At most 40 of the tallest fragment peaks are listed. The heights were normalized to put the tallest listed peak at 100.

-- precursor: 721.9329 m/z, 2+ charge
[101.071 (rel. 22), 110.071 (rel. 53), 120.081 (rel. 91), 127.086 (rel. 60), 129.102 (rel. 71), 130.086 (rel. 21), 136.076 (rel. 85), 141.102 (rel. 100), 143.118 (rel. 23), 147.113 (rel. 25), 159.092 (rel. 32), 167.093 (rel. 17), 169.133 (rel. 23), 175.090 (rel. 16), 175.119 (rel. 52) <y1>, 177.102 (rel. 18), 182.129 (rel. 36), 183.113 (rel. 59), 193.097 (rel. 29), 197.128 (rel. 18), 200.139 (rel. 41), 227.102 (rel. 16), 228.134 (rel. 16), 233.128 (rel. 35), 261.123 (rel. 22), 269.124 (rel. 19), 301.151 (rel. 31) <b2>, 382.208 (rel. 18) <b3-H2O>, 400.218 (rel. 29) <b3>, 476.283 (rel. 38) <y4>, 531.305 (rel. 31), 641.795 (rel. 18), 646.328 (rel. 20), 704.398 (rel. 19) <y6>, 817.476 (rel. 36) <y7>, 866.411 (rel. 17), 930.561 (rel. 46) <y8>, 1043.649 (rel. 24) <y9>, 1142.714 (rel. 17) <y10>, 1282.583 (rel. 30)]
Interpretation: KD[+57.0215]VIILLDSITR (likely, 70%)
Precursor neutral mass: 1441.851 Da

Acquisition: Biological source: Escherichia coli. Enzyme used for proteolysis: trypsin. Instrument and fragmentation method: Q Exactive, HCD.